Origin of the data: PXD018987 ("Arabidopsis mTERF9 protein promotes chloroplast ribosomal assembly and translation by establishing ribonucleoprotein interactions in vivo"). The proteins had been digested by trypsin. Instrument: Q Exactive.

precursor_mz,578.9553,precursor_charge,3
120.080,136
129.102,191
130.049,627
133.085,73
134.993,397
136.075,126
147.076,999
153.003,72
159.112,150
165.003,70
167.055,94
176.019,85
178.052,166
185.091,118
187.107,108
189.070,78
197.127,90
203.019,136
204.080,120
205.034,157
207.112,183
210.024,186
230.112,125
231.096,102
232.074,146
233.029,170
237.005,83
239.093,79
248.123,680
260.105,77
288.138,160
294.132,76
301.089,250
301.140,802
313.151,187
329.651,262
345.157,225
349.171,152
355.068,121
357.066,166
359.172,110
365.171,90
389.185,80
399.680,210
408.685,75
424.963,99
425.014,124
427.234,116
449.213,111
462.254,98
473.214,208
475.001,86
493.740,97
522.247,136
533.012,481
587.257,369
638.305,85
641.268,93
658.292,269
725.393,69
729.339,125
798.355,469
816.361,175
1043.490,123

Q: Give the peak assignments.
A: [(130.05, "y1-NH3"), (147.08, "y1"), (159.11, "int. SV-CO"), (187.11, "int. SV"), (189.07, "int. GM"), (204.08, "a2"), (230.11, "y2-H2O"), (231.10, "y2-NH3"), (232.07, "b2"), (248.12, "y2"), (260.11, "int. AGM"), (288.14, "int. GMV"), (345.16, "b3"), (349.17, "y3"), (359.17, "int. VAGM"), (462.25, "y4"), (473.21, "b4"), (587.26, "b5"), (641.27, "b6-NH3"), (658.29, "b6"), (729.34, "b7"), (798.36, "b8-H2O"), (816.36, "b8"), (1043.49, "b11")]

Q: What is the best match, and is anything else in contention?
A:
* C[Carbamidomethyl]ALQNAASVAGMVLTTQ [high]